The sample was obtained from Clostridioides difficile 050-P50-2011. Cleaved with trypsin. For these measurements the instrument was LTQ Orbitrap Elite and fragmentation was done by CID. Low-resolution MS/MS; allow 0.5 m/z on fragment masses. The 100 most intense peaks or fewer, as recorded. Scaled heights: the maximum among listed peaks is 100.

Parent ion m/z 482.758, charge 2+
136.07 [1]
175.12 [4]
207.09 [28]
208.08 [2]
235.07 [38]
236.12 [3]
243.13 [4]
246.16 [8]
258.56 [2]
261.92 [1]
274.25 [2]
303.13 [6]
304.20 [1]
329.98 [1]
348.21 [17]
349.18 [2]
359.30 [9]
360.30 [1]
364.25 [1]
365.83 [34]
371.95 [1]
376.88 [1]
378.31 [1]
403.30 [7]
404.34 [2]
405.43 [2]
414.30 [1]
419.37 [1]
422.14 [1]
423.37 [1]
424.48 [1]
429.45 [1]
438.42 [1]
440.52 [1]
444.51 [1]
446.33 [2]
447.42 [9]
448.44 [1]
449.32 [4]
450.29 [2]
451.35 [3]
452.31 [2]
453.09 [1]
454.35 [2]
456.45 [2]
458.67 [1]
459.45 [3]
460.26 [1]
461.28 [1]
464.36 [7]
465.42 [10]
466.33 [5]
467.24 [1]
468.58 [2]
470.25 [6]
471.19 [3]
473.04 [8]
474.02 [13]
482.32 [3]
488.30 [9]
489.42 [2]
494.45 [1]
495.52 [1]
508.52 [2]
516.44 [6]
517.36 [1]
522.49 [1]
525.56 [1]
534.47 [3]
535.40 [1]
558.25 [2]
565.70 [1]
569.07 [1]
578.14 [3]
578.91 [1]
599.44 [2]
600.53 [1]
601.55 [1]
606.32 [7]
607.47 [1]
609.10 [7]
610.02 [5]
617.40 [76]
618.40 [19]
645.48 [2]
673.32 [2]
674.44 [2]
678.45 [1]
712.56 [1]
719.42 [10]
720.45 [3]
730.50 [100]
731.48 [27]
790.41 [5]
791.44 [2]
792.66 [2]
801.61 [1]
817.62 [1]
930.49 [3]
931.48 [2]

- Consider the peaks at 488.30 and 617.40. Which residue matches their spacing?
  Taking the difference yields 129.10, in agreement with glutamate (E), residue mass 129.04.

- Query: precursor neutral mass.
  It comes to 963.501 Da, via (m/z − 1.00728) × 2.

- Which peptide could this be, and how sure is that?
  AYIEELAR (99%)

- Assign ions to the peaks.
  175.12 y1 | 207.09 a2 | 235.07 b2 | 246.16 y2 | 348.21 b3 | 359.30 y3 | 360.30 y3 iso1 | 365.83 y6 2+ | 447.42 y7 2+ | 449.32 a4 | 470.25 y4-H2O | 474.02 precursor-H2O 2+ | 488.30 y4 | 489.42 y4 iso1 | 606.32 b5 | 607.47 b5 iso1 | 617.40 y5 | 618.40 y5 iso1 | 719.42 b6 | 720.45 b6 iso1 | 730.50 y6 | 731.48 y6 iso1 | 790.41 b7 | 791.44 b7 iso1

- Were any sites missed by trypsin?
  It has none.